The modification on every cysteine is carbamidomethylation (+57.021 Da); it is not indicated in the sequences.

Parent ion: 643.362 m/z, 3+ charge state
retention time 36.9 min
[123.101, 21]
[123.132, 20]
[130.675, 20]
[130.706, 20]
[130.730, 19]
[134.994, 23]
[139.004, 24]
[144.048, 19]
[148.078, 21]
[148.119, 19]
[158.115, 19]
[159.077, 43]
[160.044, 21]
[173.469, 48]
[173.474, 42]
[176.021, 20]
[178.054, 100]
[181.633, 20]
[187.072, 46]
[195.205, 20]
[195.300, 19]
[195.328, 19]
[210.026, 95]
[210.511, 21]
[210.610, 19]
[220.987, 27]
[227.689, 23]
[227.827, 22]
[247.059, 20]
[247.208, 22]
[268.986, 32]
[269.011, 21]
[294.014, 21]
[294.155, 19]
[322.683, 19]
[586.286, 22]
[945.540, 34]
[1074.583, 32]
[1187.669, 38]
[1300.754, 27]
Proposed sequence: GEASALVILETLEDALKR
Conf.: 0.90
Molecular formula: C84H146N22O29
Calculated mass: 1927.0626 Da
Measured neutral mass: 1927.064 Da
Peak labels: 945.540 y8, 1074.583 y9, 1187.669 y10, 1300.754 y11, 187.072 b2, 159.077 a2

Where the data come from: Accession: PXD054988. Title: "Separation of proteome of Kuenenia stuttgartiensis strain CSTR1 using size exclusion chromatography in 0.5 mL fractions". The origin of the sample is Candidatus Kuenenia stuttgartensis. The sample: run type: fraction series; strain: CSTR1; material: cell extract; extract: size exclusion fraction F17 (0.5 mL); fraction: F17. Digestion of the proteins employed trypsin. Spectra from Orbitrap Fusion, fragmentation method HCD.